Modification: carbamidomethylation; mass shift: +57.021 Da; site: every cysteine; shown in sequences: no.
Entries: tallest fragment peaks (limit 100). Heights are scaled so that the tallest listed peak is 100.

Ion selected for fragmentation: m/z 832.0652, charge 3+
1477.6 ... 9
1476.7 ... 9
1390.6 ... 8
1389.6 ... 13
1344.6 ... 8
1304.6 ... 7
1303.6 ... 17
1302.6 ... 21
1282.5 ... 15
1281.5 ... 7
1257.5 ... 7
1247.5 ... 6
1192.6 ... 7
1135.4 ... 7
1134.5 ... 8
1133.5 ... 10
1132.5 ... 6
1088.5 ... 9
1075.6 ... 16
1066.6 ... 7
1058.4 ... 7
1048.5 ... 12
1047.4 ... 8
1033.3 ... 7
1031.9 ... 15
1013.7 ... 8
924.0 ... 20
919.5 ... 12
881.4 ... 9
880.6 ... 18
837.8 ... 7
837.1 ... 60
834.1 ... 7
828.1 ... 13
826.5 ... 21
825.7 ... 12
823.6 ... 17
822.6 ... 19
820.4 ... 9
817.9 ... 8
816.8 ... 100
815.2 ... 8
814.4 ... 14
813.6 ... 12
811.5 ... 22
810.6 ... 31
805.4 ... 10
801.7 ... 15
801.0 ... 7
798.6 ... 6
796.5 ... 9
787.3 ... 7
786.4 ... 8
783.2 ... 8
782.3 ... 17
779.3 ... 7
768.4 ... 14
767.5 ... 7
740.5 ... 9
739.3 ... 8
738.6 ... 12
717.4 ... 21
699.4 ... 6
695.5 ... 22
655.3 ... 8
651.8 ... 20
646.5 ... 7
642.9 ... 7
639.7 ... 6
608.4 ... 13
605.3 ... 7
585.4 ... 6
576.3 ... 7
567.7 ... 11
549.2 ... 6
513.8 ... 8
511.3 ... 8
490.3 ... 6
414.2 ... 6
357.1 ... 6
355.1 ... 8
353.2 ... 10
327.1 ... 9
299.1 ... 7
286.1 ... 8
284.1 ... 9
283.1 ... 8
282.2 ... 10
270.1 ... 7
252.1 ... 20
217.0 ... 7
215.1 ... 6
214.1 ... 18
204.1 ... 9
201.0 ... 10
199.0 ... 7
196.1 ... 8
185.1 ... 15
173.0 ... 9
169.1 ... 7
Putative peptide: GSSLSSESSPVSSPATNHSSPASTPK[+8.0142], probability 99%
Modifications: a heavy SILAC label on K26; Monoisotopic mass: 2493.1711 Da; Share of listed intensity explained: 36%; Backbone bonds with an ion: 13 of 25; Order not shown by the fragments: G1-L4, S6-E7, P10-V11, P14-H18, A22-S23, P25-K26
Ions assigned: 252.1 = y2; 353.2 = y3; 511.3 = y5; 608.4 = y6; 782.3 = y8; 1302.6 = y13; 651.8 = y13++; 1389.6 = y14; 1476.7 = y15; 739.3 = y15++; 837.1 = y17++; 880.6 = y18++; 924.0 = y19++; 1031.9 = y21++; 1075.6 = y22++; 1192.6 = b13; 828.1 = y17-H2O++; 214.1 = b3-H2O; 327.1 = b4-H2O; 414.2 = b5-H2O; 204.1 = a3; 695.5 = y7 or y14++; 717.4 = y22+++ or b8-H2O; 919.5 = y9 or b10; 783.2 = y8 isotope; 1303.6 = y13 isotope; 1390.6 = y14 isotope; 1477.6 = y15 isotope

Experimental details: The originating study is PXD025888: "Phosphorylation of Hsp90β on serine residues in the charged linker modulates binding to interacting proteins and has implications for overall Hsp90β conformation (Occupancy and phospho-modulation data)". Material from Homo sapiens was analysed. Tandem mass spectra were obtained on Orbitrap Fusion. Low-resolution MS/MS; allow 0.5 m/z on fragment masses.